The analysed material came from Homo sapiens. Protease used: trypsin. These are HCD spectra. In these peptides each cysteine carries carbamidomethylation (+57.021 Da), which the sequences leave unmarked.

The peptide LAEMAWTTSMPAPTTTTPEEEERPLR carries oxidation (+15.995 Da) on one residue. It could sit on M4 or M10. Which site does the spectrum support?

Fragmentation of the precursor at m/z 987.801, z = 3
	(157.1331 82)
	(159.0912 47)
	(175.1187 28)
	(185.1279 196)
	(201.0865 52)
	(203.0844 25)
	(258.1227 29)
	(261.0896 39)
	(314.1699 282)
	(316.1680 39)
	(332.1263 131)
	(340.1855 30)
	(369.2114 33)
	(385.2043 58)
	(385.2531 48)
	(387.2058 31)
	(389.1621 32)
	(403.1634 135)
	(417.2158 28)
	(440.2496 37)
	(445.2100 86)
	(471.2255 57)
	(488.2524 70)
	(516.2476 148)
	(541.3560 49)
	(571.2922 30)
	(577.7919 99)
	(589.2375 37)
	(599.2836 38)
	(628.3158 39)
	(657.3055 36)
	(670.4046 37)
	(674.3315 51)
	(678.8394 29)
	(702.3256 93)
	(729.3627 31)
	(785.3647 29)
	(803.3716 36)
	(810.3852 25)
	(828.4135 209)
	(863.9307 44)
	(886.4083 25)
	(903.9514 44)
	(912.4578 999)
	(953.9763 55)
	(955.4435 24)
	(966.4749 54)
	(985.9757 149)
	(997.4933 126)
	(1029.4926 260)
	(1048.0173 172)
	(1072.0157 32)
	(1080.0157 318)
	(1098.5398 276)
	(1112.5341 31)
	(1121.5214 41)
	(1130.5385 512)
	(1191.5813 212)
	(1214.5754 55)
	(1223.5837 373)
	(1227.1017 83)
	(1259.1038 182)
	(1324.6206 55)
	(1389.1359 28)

The evidence from y19++ at 1080.0157, y20++ at 1130.5385 and y21++ at 1223.5837 fits M10 and not M4. M10 carries the modification: LAEMAWTTSM[Oxidation]PAPTTTTPEEEERPLR.

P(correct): 99%
Identified fragments:
* 157.13 = a2+
* 159.09 = immonium W
* 175.12 = y1+
* 185.13 = b2+
* 201.09 = int. AE
* 203.08 = int. MA
* 258.12 = int. AW
* 261.09 = int. EM
* 314.17 = b3+
* 332.13 = int. AEM
* 385.25 = y3+
* 389.16 = int. MAW
* 403.16 = int. AEMA
* 417.22 = a4+
* 445.21 = b4+
* 488.25 = a5+
* 516.25 = b5+
* 541.36 = y4+
* 577.79 = y9++
* 628.32 = y10++
* 674.33 = a6+
* 678.84 = y11++
* 702.33 = b6+
* 729.36 = y12++
* 785.36 = b7-H2O+
* 803.37 = b7+
* 828.41 = y14++
* 863.93 = y15++
* 886.41 = b8-H2O+
* 903.95 = y16-NH3++
* 912.46 = y16++
* 953.98 = y17-CH4SO++
* 966.47 = prec-CH4SO+++
* 985.98 = y17++
* 997.49 = y18-CH4SO++
* 1029.49 = y18++
* 1048.02 = y19-CH4SO++
* 1080.02 = y19++
* 1098.54 = y20-CH4SO++
* 1130.54 = y20++
* 1191.58 = y21-CH4SO++
* 1214.58 = y21-H2O++
* 1223.58 = y21++
* 1227.10 = y22-CH4SO++
* 1259.10 = y22++
* 1324.62 = y23++
* 1389.14 = y24++